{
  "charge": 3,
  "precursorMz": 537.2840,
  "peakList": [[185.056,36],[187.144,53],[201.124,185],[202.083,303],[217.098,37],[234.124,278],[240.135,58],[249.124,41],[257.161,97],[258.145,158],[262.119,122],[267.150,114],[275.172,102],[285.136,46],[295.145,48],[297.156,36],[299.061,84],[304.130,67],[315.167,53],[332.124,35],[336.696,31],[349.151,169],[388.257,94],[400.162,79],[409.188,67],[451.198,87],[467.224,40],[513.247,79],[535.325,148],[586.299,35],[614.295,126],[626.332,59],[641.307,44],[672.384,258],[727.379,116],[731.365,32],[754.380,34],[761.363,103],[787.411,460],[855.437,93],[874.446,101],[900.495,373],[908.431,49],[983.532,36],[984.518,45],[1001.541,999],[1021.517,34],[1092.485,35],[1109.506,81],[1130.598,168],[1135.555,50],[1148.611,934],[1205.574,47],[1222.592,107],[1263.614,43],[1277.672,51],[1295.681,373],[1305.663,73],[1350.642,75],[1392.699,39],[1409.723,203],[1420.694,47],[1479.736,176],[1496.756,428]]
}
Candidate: LSNFFTIDHFIQK
Chance of being right: 0.99
Close rivals: none found
Mods: none
Elemental formula: C77H112N18O20
Explained intensity: 81%
Bonds covered: 11 of 12
Protein: NAD-dependent histone deacetylase SIR2 (SIR2, P06700)
Position in protein: 238-250
Taxon: Saccharomyces cerevisiae
Precursor neutral mass: 1608.830 Da
Order taken from the database: Q12-K13
Marked peaks: 201.124 (b2+), 202.083 (internal-SN), 234.124 (internal-NF-CO), 249.124 (internal-FT), 257.161 (y2-H2O+), 258.145 (y2-NH3+), 262.119 (internal-NF), 267.150 (internal-FF-CO), 275.172 (y2+), 285.136 (internal-HF), 295.145 (internal-FF), 297.156 (b3-H2O+), 315.167 (b3+), 336.696 (y5++), 349.151 (internal-SNF), 388.257 (y3+), 400.162 (internal-DHF), 409.188 (internal-NFF), 467.224 (internal-TIDH), 513.247 (internal-IDHF), 535.325 (y4+), 672.384 (y5+), 787.411 (y6+), 900.495 (y7+), 983.532 (y8-H2O+), 984.518 (y8-NH3+), 1001.541 (y8+), 1130.598 (y9-H2O+), 1148.611 (y9+), 1205.574 (b10-NH3+), 1222.592 (b10+), 1277.672 (y10-H2O+), 1295.681 (y10+), 1392.699 (y11-NH3+), 1409.723 (y11+), 1479.736 (y12-NH3+), 1496.756 (y12+)

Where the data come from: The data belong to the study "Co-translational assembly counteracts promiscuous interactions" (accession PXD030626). Sample: Saccharomyces cerevisiae. Experimental condition: material: affinity pull-down eluate. Digestion enzyme: trypsin. Acquisition instrument: Orbitrap Fusion Lumos. Processing: isotope clusters collapsed and converted to charge 1; other peaks left as measured.